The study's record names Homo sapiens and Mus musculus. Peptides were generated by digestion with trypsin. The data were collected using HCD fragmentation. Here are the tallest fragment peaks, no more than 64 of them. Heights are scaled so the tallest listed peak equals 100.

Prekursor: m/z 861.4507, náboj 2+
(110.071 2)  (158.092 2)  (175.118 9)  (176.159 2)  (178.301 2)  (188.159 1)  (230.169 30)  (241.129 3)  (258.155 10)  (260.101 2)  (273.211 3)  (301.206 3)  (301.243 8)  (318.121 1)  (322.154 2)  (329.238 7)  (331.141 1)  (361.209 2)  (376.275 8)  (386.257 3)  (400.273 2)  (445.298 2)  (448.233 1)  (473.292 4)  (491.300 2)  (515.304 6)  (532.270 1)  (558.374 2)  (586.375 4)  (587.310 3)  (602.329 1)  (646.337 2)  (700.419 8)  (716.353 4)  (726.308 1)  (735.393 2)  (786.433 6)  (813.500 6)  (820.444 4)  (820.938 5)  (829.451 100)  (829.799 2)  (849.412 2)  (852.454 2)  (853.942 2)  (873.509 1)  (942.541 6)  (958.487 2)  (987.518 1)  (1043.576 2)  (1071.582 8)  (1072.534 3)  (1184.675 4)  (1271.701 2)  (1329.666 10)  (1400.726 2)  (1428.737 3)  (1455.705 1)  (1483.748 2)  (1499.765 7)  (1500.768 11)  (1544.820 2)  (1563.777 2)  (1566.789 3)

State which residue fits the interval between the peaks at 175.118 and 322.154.
The gap is 147.036, which matches methionine (M) with oxidation, residue mass 147.035.

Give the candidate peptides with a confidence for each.
#1 (+229.16)-VGSLNLEELSEM(+15.99)R, probability 99%

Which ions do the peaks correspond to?
y1-NH3: 158.092
y1: 175.118
intact tag: 230.169
y2-CH4SO: 258.155
a1: 301.243
y2: 322.154
b1: 329.238
b2: 386.257
a3: 445.298
b3: 473.292
b4: 586.375
y5-CH4SO: 587.310
b5: 700.419
y6-CH4SO: 716.353
b6: 813.500
precursor-CH4SO^2: 829.451
precursor-H2O^2: 852.454
b7: 942.541
y8-CH4SO: 958.487
b8: 1071.582
b9: 1184.675
b10: 1271.701
y12-CH4SO: 1329.666
b11: 1400.726

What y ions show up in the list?
y1 and y2.

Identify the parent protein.
Protein OS-9 (OS9, Q13438, Homo sapiens), residues 28 to 40; the same sequence is also encoded elsewhere (other genes: 1).

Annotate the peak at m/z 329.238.
Ion: b1. m/z: 329.238. Corresponds to the first residue (V), charge 1+.